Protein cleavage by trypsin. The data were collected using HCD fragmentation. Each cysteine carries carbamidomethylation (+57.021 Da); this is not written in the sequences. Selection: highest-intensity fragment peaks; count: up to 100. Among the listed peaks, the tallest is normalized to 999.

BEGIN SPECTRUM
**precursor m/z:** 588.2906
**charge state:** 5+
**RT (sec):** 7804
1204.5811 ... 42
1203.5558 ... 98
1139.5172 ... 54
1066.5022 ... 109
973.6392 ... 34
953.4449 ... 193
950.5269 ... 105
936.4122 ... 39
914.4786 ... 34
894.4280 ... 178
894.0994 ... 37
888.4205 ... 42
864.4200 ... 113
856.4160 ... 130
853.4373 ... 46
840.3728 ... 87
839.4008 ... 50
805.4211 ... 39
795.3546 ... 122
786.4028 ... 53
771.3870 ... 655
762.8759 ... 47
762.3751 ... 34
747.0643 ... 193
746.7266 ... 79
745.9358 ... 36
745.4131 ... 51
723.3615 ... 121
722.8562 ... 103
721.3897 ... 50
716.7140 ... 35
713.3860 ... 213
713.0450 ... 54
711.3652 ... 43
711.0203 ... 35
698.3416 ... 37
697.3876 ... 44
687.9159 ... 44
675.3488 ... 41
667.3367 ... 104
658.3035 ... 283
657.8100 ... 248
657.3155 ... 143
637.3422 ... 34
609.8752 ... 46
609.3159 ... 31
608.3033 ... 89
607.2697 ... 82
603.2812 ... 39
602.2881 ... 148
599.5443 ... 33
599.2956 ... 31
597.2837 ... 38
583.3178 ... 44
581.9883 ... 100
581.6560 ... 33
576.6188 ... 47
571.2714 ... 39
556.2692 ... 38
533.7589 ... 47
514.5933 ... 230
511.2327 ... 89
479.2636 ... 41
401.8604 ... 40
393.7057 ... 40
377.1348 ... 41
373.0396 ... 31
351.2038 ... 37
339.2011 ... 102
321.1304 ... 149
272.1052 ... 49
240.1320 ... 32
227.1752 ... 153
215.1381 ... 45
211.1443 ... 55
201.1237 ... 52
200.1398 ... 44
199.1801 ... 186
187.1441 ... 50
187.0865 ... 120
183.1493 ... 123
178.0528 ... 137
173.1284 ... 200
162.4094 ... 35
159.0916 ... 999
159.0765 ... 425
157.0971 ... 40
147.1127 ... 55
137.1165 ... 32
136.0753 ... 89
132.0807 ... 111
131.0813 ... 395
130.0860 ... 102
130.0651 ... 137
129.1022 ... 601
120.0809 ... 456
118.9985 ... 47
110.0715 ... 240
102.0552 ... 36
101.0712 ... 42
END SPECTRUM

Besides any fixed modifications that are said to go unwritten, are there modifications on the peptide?
No, there is none to report.

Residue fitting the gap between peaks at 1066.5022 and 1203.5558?
With a residue mass of 137.0589, histidine (H) matches the gap of 137.0536.

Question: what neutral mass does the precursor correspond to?
2936.417 Da, calculated as (m/z − 1.00728) × 5.

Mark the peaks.
Q immonium at 101.0712 | H immonium at 110.0715 | F immonium at 120.0809 | y1-H2O at 129.1022 | y1-NH3 at 130.0860 | a2 at 131.0813 | Y immonium at 136.0753 | y1 at 147.1127 | internal GV at 157.0971 | b2 at 159.0765 | W immonium at 159.0916 | internal PL-CO at 183.1493 | internal TL-CO at 187.1441 | internal PL at 211.1443 | internal TL at 215.1381 | b3-H2O at 240.1320 | internal PLQ at 339.2011 | y3 at 351.2038 | y10 3+ at 401.8604 | y4 at 511.2327 | y13 3+ at 514.5933 | y9 2+ at 533.7589 | y14 3+ at 576.6188 | b11-NH3 2+ at 597.2837 | y10 2+ at 602.2881 | y11-H2O 2+ at 657.3155 | y11-NH3 2+ at 657.8100 | y5 at 658.3035 | y12 2+ at 722.8562 | y12 2+ isotope at 723.3615 | y13-H2O 2+ at 762.3751 | y13-NH3 2+ at 762.8759 | y13 2+ at 771.3870 | y6 at 795.3546 | y14 2+ at 864.4200 | y22 3+ at 894.0994 | y9 at 1066.5022 | y10 at 1203.5558

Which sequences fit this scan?
TGVNGDSRYFLWPLQHGTLHFCGFK, high, 99%

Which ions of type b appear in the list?
b2.

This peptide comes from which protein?
Ribosyldihydronicotinamide dehydrogenase [quinone] (NQO2, P16083), residues 159 to 183.

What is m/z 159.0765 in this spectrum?
The ion b2 gives the peak at m/z 159.0765; it corresponds to the first 2 residues (TG), charge 1+.